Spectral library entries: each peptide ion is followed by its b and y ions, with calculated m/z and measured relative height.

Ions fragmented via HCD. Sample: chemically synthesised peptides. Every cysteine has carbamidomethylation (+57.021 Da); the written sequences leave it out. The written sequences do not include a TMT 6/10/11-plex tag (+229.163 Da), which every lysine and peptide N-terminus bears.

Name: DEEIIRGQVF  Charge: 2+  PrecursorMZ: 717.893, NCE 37
* 166.0863 -> 11 (y1)
* 265.1547 -> 11 (y2)
* 345.1971 -> 42 (b1)
* 474.2397 -> 26 (b2)
* 493.2794 -> 28 (b6++)
* 521.7902 -> 10 (b7++)
* 585.8195 -> 35 (b8++)
* 603.2823 -> 85 (b3)
* 606.3358 -> 10 (y5)
* 635.3536 -> 17 (b9++)
* 716.3664 -> 100 (b4)
* 719.4199 -> 9 (y6)
* 829.4504 -> 44 (b5)
* 832.5040 -> 17 (y7)
* 961.5466 -> 15 (y8)
* 985.5516 -> 2 (b6)
* 1042.5730 -> 6 (b7)
* 1090.5891 -> 35 (y9)
* 1170.6316 -> 2 (b8)

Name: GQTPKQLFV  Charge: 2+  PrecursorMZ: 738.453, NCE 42
* 265.1547 -> 8 (y2)
* 287.1917 -> 43 (b1)
* 415.2502 -> 85 (b2)
* 485.8079 -> 48 (b5++)
* 516.2979 -> 83 (b3)
* 549.8372 -> 100 (b6++)
* 606.3793 -> 34 (b7++)
* 613.3507 -> 3 (b4)
* 679.9135 -> 8 (b8++)
* 863.5552 -> 5 (y5)
* 960.6080 -> 34 (y6)
* 970.6086 -> 2 (b5)
* 1061.6556 -> 5 (y7)
* 1098.6671 -> 2 (b6)
* 1189.7142 -> 1 (y8)

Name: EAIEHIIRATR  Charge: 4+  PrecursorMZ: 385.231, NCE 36
* 175.1190 -> 17 (y1)
* 252.1561 -> 4 (y4++)
* 276.1666 -> 3 (y2)
* 289.5155 -> 12 (y7+++)
* 308.6981 -> 18 (y5++)
* 347.2037 -> 11 (y3)
* 359.2128 -> 71 (b1)
* 365.2401 -> 46 (y6++)
* 405.2214 -> 4 (b5++)
* 430.2499 -> 100 (b2)
* 433.7696 -> 43 (y7++)
* 498.2909 -> 25 (y8++)
* 503.3049 -> 2 (y4)
* 543.3340 -> 26 (b3)
* 554.8329 -> 3 (y9++)
* 590.3515 -> 3 (y10++)
* 616.3889 -> 3 (y5)
* 672.3766 -> 14 (b4)
* 729.4730 -> 2 (y6)

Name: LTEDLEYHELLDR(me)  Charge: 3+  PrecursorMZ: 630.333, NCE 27
* 189.1346 -> 42 (y1)
* 304.1616 -> 5 (y2)
* 343.2543 -> 5 (b1)
* 398.7192 -> 86 (y6++)
* 417.2456 -> 17 (y3)
* 480.2509 -> 100 (y7++)
* 530.3297 -> 45 (y4)
* 544.7722 -> 16 (y8++)
* 573.3445 -> 8 (b3)
* 601.3142 -> 100 (y9++)
* 615.8138 -> 64 (b8++)
* 658.8277 -> 10 (y10++)
* 659.3723 -> 84 (y5)
* 680.3351 -> 59 (b9++)
* 688.3715 -> 83 (b4)
* 736.8771 -> 18 (b10++)
* 793.4192 -> 9 (b11++)
* 796.4312 -> 47 (y6)
* 801.4556 -> 31 (b5)
* 850.9327 -> 35 (b12++)
* 930.4982 -> 73 (b6)
* 959.4945 -> 12 (y7)
* 1093.5615 -> 37 (b7)

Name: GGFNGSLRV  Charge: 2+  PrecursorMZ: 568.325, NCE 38
* 118.0863 -> 6 (y1)
* 274.1874 -> 9 (y2)
* 287.1917 -> 14 (b1)
* 344.2131 -> 15 (b2)
* 387.2714 -> 6 (y3)
* 474.3035 -> 4 (y4)
* 491.2816 -> 31 (b3)
* 509.7852 -> 83 (b8++)
* 531.3250 -> 10 (y5)
* 605.3245 -> 35 (b4)
* 645.3679 -> 10 (y6)
* 662.3459 -> 49 (b5)
* 749.3780 -> 100 (b6)
* 792.4363 -> 5 (y7)
* 849.4577 -> 11 (y8)
* 862.4620 -> 38 (b7)

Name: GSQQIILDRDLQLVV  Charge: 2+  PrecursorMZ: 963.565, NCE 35
* 217.1547 -> 7 (y2)
* 287.1917 -> 18 (b1)
* 374.2237 -> 18 (b2)
* 502.2823 -> 26 (b3)
* 620.8642 -> 9 (b9++)
* 630.3409 -> 62 (b4)
* 678.3777 -> 58 (b10++)
* 734.9197 -> 10 (b11++)
* 743.4249 -> 67 (b5)
* 798.9490 -> 100 (b12++)
* 842.5094 -> 73 (y7)
* 855.4910 -> 62 (b13++)
* 856.5090 -> 85 (b6)
* 905.0252 -> 42 (b14++)
* 957.5364 -> 9 (y8)
* 969.5930 -> 19 (b7)
* 1070.6205 -> 11 (y9)
* 1084.6200 -> 26 (b8)
* 1183.7045 -> 12 (y10)
* 1296.7886 -> 9 (y11)
* 1424.8472 -> 7 (y12)
* 1552.9058 -> 6 (y13)

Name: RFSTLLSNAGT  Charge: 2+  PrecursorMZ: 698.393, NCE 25
* 120.0655 -> 3 (y1)
* 177.0870 -> 3 (y2)
* 248.1241 -> 2 (y3)
* 362.1670 -> 3 (y4)
* 386.2713 -> 2 (b1)
* 417.7554 -> 4 (b5++)
* 449.1991 -> 4 (y5)
* 474.2974 -> 12 (b6++)
* 517.8134 -> 9 (b7++)
* 562.2831 -> 2 (y6)
* 574.8349 -> 56 (b8++)
* 610.3535 -> 100 (b9++)
* 620.3718 -> 2 (b3)
* 638.8642 -> 77 (b10++)
* 675.3672 -> 3 (y7)
* 721.4194 -> 1 (b4)
* 834.5035 -> 5 (b5)
* 947.5876 -> 8 (b6)
* 1034.6196 -> 3 (b7)
* 1148.6625 -> 5 (b8)
* 1219.6996 -> 2 (b9)